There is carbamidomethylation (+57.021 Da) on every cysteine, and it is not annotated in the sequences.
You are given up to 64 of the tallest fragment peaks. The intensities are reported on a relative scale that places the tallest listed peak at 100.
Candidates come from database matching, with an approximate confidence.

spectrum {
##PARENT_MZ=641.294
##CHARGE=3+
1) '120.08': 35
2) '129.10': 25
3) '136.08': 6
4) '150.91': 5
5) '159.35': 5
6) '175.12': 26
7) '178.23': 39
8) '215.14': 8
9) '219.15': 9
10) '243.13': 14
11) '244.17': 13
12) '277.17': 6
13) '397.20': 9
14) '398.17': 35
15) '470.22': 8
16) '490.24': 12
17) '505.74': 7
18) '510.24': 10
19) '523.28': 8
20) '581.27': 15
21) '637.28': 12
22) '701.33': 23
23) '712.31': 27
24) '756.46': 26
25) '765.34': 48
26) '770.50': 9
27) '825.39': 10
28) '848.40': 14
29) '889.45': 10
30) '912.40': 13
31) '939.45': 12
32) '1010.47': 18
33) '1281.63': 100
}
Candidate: ASDHVAMLNAFQM[Oxidation]WER 0.99
Mods: oxidation on M13
Elemental formula: C83H124N24O25S2
Explained intensity: 47%
Residues the ladder does not order: A1-V5, W14-E15
Ion assignments: 120.08 is F immonium, 175.12 is y1, 470.22 is b9(2+), 490.24 is y3, 505.74 is b10(2+), 510.24 is b5, 581.27 is b6, 637.28 is y4, 701.33 is y5-CH4SO, 712.31 is b7, 765.34 is y5, 825.39 is b8, 848.40 is y6-CH4SO, 912.40 is y6, 939.45 is b9, 1010.47 is b10

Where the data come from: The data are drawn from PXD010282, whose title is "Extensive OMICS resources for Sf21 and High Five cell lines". The study's record names Spodoptera frugiperda and Trichoplusia ni. The sample: strain: High Five; material: cells; extract: tryptic peptides, high pH reversed-phase prefractionated; method: MaxQuant Andromeda peak list, HCD FTMS. The protease used was trypsin. Multiply charged fragments may be listed at their singly charged m/z, since the data were charge-deconvoluted.